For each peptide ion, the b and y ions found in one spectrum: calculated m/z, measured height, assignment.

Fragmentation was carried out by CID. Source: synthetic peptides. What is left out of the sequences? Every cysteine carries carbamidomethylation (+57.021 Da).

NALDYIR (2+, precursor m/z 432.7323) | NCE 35
pk 175.12 0.04 = y1
pk 186.09 0.32 = b2
pk 288.20 0.05 = y2
pk 299.17 0.33 = b3
pk 340.19 0.03 = y5(2+)
pk 375.71 0.07 = y6(2+)
pk 414.20 0.22 = b4
pk 451.27 0.14 = y3
pk 566.29 0.70 = y4
pk 577.26 0.02 = b5
pk 679.38 1.00 = y5
pk 690.35 0.03 = b6
pk 750.41 0.03 = y6

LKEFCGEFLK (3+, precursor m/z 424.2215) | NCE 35
pk 130.60 0.04 = y2(2+)
pk 147.11 0.08 = y1
pk 204.14 0.02 = y3(2+)
pk 242.19 0.08 = b2
pk 260.20 0.07 = y2
pk 268.66 0.10 = y4(2+)
pk 297.17 0.04 = y5(2+)
pk 339.67 0.31 = b5(2+)
pk 368.18 0.06 = b6(2+)
pk 371.23 0.05 = b3
pk 377.18 0.20 = y6(2+)
pk 407.27 0.31 = y3
pk 450.72 0.08 = y7(2+)
pk 506.23 0.07 = b8(2+)
pk 515.24 0.08 = y8(2+)
pk 518.30 0.10 = b4
pk 536.31 0.13 = y4
pk 562.78 0.04 = b9(2+)
pk 579.29 1.00 = y9(2+)
pk 593.33 0.88 = y5
pk 678.33 0.03 = b5
pk 735.35 0.04 = b6
pk 753.36 0.05 = y6
pk 864.39 0.02 = b7
pk 1011.46 0.03 = b8
pk 1029.47 0.01 = y8

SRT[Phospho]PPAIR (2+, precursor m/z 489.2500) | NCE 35
pk 175.12 0.07 = y1
pk 228.65 0.02 = y4(2+)
pk 244.14 0.04 = b2
pk 261.61 0.03 = b4(2+)
pk 277.18 0.02 = y5(2+)
pk 310.13 0.01 = b5(2+)
pk 345.65 0.01 = b6(2+)
pk 367.68 0.05 = y6(2+)
pk 402.19 0.03 = b7(2+)
pk 425.15 0.56 = b3
pk 445.73 0.03 = y7(2+)
pk 456.29 0.64 = y4
pk 553.35 1.00 = y5
pk 619.26 0.01 = b5
pk 734.36 0.05 = y6
pk 803.38 0.05 = b7

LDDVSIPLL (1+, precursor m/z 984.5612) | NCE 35
pk 342.24 0.17 = y3
pk 344.15 0.07 = b3
pk 443.21 0.03 = b4
pk 455.32 0.03 = y4
pk 530.25 0.06 = b5
pk 542.35 0.03 = y5
pk 641.42 0.01 = y6
pk 643.33 1.00 = b6
pk 740.38 0.03 = b7
pk 756.45 0.01 = y7
pk 853.47 0.14 = b8
pk 871.48 0.01 = y8

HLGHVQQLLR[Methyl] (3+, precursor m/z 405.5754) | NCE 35
pk 154.59 0.04 = b3(2+)
pk 189.13 0.28 = y1
pk 208.15 0.01 = y3(2+)
pk 223.12 0.23 = b4(2+)
pk 251.15 0.24 = b2
pk 272.65 0.17 = b5(2+)
pk 302.22 0.24 = y2
pk 308.17 0.14 = b3
pk 336.68 1.00 = b6(2+)
pk 385.75 0.44 = y6(2+)
pk 400.71 0.11 = b7(2+)
pk 415.30 0.29 = y3
pk 445.23 0.68 = b4
pk 454.28 0.19 = y7(2+)
pk 457.25 0.22 = b8(2+)
pk 482.79 0.47 = y8(2+)
pk 513.80 0.09 = b9(2+)
pk 539.33 0.44 = y9(2+)
pk 543.36 0.97 = y4
pk 544.30 0.64 = b5
pk 671.42 0.37 = y5
pk 672.36 0.18 = b6
pk 770.49 0.05 = y6

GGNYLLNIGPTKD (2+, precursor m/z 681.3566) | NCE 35
pk 229.09 0.04 = b3
pk 262.14 0.07 = y2
pk 363.19 0.02 = y3
pk 392.16 0.11 = b4
pk 429.24 0.01 = y8(2+)
pk 460.24 0.83 = y4
pk 485.78 0.02 = y9(2+)
pk 505.24 0.27 = b5
pk 517.26 1.00 = y5
pk 567.31 0.12 = y10(2+)
pk 614.84 0.33 = b12(2+)
pk 618.32 0.39 = b6
pk 624.34 0.13 = y11(2+)
pk 630.35 0.44 = y6
pk 652.85 0.10 = y12(2+)
pk 732.37 0.09 = b7
pk 744.39 0.75 = y7
pk 845.45 0.32 = b8
pk 857.47 0.85 = y8
pk 902.47 0.34 = b9
pk 970.56 0.42 = y9
pk 1100.57 0.12 = b11
pk 1133.62 0.10 = y10

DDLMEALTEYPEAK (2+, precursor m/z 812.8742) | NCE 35
pk 344.15 0.10 = b3
pk 347.19 0.02 = y3
pk 444.25 0.87 = y4
pk 475.19 0.07 = b4
pk 604.23 0.14 = b5
pk 607.31 1.00 = y5
pk 641.31 0.03 = y11(2+)
pk 675.27 0.26 = b6
pk 697.85 0.06 = y12(2+)
pk 736.35 0.49 = y6
pk 788.35 0.64 = b7
pk 837.40 0.94 = y7
pk 889.40 0.32 = b8
pk 950.48 0.38 = y8
pk 1018.44 0.38 = b9
pk 1021.52 0.36 = y9
pk 1150.56 0.30 = y10
pk 1181.50 0.85 = b10
pk 1278.56 0.02 = b11
pk 1281.60 0.08 = y11
pk 1407.60 0.04 = b12
pk 1478.64 0.12 = b13

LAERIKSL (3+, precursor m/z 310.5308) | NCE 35
pk 185.13 0.05 = b2
pk 373.23 0.38 = y6(2+)
pk 399.75 0.03 = b7(2+)
pk 408.75 1.00 = y7(2+)

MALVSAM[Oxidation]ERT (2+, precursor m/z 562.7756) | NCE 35
pk 203.08 0.14 = b2
pk 276.17 0.03 = y2
pk 316.17 0.44 = b3
pk 405.21 0.08 = y3
pk 415.24 0.28 = b4
pk 461.74 0.20 = y8(2+)
pk 497.26 0.03 = y9(2+)
pk 502.27 0.08 = b5
pk 503.25 0.59 = b9(2+)
pk 552.24 0.09 = y4
pk 573.31 0.02 = b6
pk 623.28 0.18 = y5
pk 710.31 1.00 = y6
pk 720.34 0.04 = b7
pk 809.38 0.35 = y7
pk 849.38 0.02 = b8
pk 922.47 0.15 = y8
pk 993.50 0.03 = y9
pk 1005.49 0.03 = b9

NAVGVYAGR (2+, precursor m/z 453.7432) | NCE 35
pk 175.12 0.05 = y1
pk 186.09 0.12 = b2
pk 232.14 0.08 = y2
pk 285.16 0.35 = b3
pk 303.18 0.11 = y3
pk 342.18 0.11 = b4
pk 361.20 0.09 = y7(2+)
pk 396.72 0.05 = y8(2+)
pk 441.25 0.18 = b5
pk 466.24 0.38 = y4
pk 565.31 0.16 = y5
pk 604.31 0.06 = b6
pk 622.33 1.00 = y6
pk 675.35 0.06 = b7
pk 721.40 0.15 = y7
pk 732.37 0.02 = b8

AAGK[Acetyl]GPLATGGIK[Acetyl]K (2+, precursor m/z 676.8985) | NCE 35
pk 317.22 0.08 = y2
pk 370.21 0.20 = b4
pk 427.23 0.13 = b5
pk 430.30 0.02 = y3
pk 463.79 0.02 = y9(2+)
pk 487.32 0.05 = y4
pk 492.30 0.02 = y10(2+)
pk 544.35 0.21 = y5
pk 577.35 0.13 = y11(2+)
pk 605.86 0.61 = y12(2+)
pk 637.37 0.09 = b7
pk 641.38 0.04 = y13(2+)
pk 645.39 0.40 = y6
pk 708.40 0.13 = b8
pk 716.43 0.24 = y7
pk 809.45 0.06 = b9
pk 829.51 0.02 = y8
pk 866.47 0.02 = b10
pk 926.57 0.48 = y9
pk 983.59 1.00 = y10
pk 1036.58 0.06 = b12
pk 1206.68 0.12 = b13
pk 1210.72 0.02 = y12